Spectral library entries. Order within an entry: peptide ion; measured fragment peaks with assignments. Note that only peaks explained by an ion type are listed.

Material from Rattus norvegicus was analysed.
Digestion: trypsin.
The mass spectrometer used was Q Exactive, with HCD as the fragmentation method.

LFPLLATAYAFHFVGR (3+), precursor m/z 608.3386
183.15/100 int. PL-CO
211.14/77 int. PL
233.16/53 a2+
996.50/34 y8+
833.44/34 y7+
762.40/28 y6+
1168.59/28 y10+
615.33/27 y5+
478.28/26 y4+
324.23/23 int. PLL
1239.62/21 y11+
1067.54/21 y9+
261.16/13 b2+
232.14/12 y2+
331.21/9 y3+
185.13/9 int. LA
226.12/9 int. ATA-H2O
227.17/8 int. LL
199.18/8 int. LL-CO
395.27/8 int. PLLA
1352.71/8 y12+
268.17/7 int. LAT-H2O
584.80/7 y10++
620.32/6 y11++
286.18/6 int. LAT
173.09/6 int. AT
676.85/5 y12++
155.08/5 int. AT-H2O
175.12/5 y1+
145.10/5 int. AT-CO
498.76/5 y8++
157.13/4 int. LA-CO
381.71/4 y6++
336.16/4 int. TAY
285.13/4 int. FH
357.21/4 int. LATA
207.11/4 int. AY-CO
534.28/3 y9++
235.11/3 int. AY
298.21/3 int. LLA
306.15/3 int. AYA
567.35/3 int. PLLATA
245.13/3 int. FP
308.17/3 y5++
244.13/2 int. ATA
496.32/2 int. PLLAT
Conf.: firm

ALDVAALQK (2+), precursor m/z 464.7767
157.13/100 a2+
744.42/53 y7+
185.13/36 b2+
300.15/25 b3+
147.11/24 y1+
530.33/24 y5+
357.18/23 int. DVAA
258.14/22 y2-NH3+
275.17/22 y2+
242.15/14 int. LQ
286.14/14 int. DVA
257.16/14 y2-H2O+
470.26/13 b5+
187.11/13 int. DV-CO
629.40/11 y6+
256.17/10 int. AAL
459.29/9 y4+
229.12/7 int. LD
388.25/7 y3+
201.12/6 int. LD-CO
215.10/6 int. DV
171.11/5 int. VA
857.51/4 y8+
371.23/4 y3-NH3+
313.19/3 int. ALQ
143.12/3 int. VA-CO
Conf.: firm

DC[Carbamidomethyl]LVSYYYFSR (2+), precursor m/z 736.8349
985.44/100 y7+
276.06/87 b2+
1084.51/56 y8+
389.15/34 b3+
1197.59/29 y9+
175.12/25 y1+
898.41/22 y6+
248.07/16 a2+
572.28/10 y4+
245.13/8 y2-NH3+
901.38/7 b7+
235.11/7 int. FS
414.17/6 int. SYY
327.13/5 int. YY
555.26/4 y4-NH3+
Conf.: good

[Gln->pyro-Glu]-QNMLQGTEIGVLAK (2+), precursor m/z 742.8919
357.12/100 b3+
887.52/80 y9+
331.23/30 y3+
470.21/26 b4+
487.32/24 y5+
147.11/23 y1+
998.56/23 y10-NH3+
1015.59/20 y10+
218.15/18 y2+
442.21/17 a4+
600.41/13 y6+
242.15/12 int. LQ
329.13/11 a3+
830.50/11 y8+
201.12/10 y2-NH3+
869.50/9 y9-H2O+
340.10/7 b3-NH3+
226.08/7 b2+
200.14/7 y2-H2O+
430.30/7 y4+
729.45/6 y7+
186.09/6 int. QG
Conf.: firm